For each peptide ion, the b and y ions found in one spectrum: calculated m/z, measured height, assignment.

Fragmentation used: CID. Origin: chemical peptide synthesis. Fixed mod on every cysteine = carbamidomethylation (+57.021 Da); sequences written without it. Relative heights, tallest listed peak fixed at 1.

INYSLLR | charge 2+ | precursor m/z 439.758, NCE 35
{175.119, 0.08} "y1"
{228.134, 0.41} "b2"
{288.203, 0.10} "y2"
{326.195, 0.03} "y5^2"
{383.216, 0.04} "y6^2"
{391.198, 0.15} "b3"
{401.287, 0.19} "y3"
{478.230, 0.03} "b4"
{488.319, 0.35} "y4"
{591.314, 0.02} "b5"
{651.382, 1.00} "y5"
{704.398, 0.02} "b6"
{765.425, 0.17} "y6"

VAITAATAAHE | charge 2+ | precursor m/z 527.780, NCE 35
{171.113, 0.12} "b2"
{284.197, 0.16} "b3"
{285.119, 0.27} "y2"
{356.156, 0.31} "y3"
{385.245, 0.24} "b4"
{386.185, 0.04} "y8^2"
{427.194, 0.41} "y4"
{442.727, 0.45} "y9^2"
{454.253, 0.21} "b10^2"
{456.282, 0.62} "b5"
{478.246, 0.04} "y10^2"
{599.278, 1.00} "y6"
{628.366, 0.16} "b7"
{670.315, 0.48} "y7"
{699.404, 0.16} "b8"
{770.441, 0.12} "b9"
{771.363, 0.91} "y8"
{884.447, 0.47} "y9"
{907.500, 0.17} "b10"
{955.484, 0.05} "y10"

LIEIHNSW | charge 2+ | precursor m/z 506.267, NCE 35
{205.097, 0.11} "y1"
{227.175, 0.30} "b2"
{292.129, 0.03} "y2"
{356.218, 0.07} "b3"
{393.182, 0.02} "y6^2"
{404.222, 0.03} "b7^2"
{406.172, 0.02} "y3"
{449.725, 0.03} "y7^2"
{469.302, 0.02} "b4"
{543.231, 0.07} "y4"
{606.361, 0.03} "b5"
{656.315, 0.14} "y5"
{720.404, 0.03} "b6"
{785.358, 1.00} "y6"
{807.436, 0.26} "b7"
{898.442, 0.04} "y7"